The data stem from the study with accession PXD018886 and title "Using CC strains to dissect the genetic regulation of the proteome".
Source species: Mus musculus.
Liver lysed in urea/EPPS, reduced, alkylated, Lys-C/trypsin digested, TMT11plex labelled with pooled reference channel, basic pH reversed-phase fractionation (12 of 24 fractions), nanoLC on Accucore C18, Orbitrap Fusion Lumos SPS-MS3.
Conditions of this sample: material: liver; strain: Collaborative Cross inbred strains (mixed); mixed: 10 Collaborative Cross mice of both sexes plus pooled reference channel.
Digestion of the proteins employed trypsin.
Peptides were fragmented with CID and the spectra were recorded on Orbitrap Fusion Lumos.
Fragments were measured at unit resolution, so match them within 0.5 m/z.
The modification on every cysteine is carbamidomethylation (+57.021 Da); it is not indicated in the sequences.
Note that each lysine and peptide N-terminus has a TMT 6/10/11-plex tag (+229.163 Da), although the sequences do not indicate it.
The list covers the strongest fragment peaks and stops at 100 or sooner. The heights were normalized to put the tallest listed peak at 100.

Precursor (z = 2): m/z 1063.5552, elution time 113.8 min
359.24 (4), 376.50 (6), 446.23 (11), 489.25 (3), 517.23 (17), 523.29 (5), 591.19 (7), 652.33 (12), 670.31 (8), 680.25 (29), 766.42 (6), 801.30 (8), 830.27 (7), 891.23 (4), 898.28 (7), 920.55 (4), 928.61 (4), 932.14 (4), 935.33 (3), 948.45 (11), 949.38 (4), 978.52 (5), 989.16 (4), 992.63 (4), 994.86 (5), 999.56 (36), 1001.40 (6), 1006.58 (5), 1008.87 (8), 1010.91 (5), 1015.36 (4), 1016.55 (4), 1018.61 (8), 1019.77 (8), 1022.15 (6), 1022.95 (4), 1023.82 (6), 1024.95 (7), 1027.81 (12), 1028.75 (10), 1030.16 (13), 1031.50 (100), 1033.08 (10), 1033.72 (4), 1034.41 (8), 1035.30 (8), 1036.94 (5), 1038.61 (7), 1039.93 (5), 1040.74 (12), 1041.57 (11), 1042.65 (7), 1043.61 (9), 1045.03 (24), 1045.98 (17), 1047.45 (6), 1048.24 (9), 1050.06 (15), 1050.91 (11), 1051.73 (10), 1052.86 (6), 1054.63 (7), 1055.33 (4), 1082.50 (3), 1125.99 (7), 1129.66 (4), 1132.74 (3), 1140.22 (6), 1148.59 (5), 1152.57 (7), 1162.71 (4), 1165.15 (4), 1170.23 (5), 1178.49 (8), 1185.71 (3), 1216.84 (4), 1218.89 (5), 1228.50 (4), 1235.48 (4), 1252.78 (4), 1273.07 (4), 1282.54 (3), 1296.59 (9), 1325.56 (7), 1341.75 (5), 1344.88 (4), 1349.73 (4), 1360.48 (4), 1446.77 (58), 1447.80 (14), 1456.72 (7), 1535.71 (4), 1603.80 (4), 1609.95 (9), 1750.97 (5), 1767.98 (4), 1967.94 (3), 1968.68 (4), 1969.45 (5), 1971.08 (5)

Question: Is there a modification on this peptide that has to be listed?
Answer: No, none to report.

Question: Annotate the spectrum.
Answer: 523.29 [y2 +FK]; 670.31 [y3 +F]; 801.30 [y4 +M]; 948.45 [y5 +F]; 1148.59 [y7 +SL]; 1349.73 [y9 +NS]; 1446.77 [y10 +P]; 1609.95 [y11 +Y]; 1767.98 [y13 +SA]; 446.23 [b2 +ES]; 517.23 [b3 +A]; 680.25 [b4 +Y]; 978.52 [b7 +PNS]; 1178.49 [b9 +SL]; 1325.56 [b10 +F]; 1456.72 [b11 +M]; 1603.80 [b12 +F]; 1043.61 [y6-H2O]; 1047.45 [b8-H2O]; 489.25 [a3]; 652.33 [a4 or y3-H2O]; 1054.63 [parent-H2O^2]; 949.38 [y5+i]; 1447.80 [y10+i]

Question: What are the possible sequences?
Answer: ESAYPNSSLFMFFK
How sure: almost certain

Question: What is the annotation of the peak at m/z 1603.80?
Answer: The identity of the m/z 1603.80 peak is b12: the first 12 residues (ESAYPNSSLFMF), charge 1+.

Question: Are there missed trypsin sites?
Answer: The peptide contains none.

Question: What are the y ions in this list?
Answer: y2, y3, y4, y5, y7, y9, y10, y11 and y13.